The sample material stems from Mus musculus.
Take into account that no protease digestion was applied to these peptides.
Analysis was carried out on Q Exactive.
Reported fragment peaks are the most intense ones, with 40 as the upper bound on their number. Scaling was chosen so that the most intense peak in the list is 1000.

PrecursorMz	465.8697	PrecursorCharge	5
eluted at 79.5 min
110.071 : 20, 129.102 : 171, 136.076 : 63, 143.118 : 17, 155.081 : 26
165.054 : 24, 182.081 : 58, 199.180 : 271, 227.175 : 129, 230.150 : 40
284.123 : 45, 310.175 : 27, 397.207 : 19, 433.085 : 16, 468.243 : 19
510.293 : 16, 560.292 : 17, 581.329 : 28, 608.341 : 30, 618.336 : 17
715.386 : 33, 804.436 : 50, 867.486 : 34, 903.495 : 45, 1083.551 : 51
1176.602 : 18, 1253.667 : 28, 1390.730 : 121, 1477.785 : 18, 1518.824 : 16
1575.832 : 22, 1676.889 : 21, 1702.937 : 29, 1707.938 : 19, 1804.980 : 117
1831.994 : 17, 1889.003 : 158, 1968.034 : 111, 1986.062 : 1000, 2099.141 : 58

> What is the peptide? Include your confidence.
1. LLLPGELAKHAVSEGTKAVTKY | 0.99

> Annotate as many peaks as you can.
1986.06 [y19], 199.18 [a2], 1889.00 [y18], 227.18 [b2], 1390.73 [y13], 1968.03 [y19-H2O], 136.08 [immonium Y], 182.08 [y1], 2099.14 [y20], 284.12 [int. PGE], 230.15 [int. TK], 867.49 [y8], 1702.94 [y16], 581.33 [y5], 1253.67 [y12], 310.18 [y2], 155.08 [int. PG], 110.07 [immonium H], 397.21 [int. LPGE], 468.24 [int. PGELA], 1831.99 [y17], 618.34 [y12-H2O^2], 510.29 [y4], 1518.82 [y14]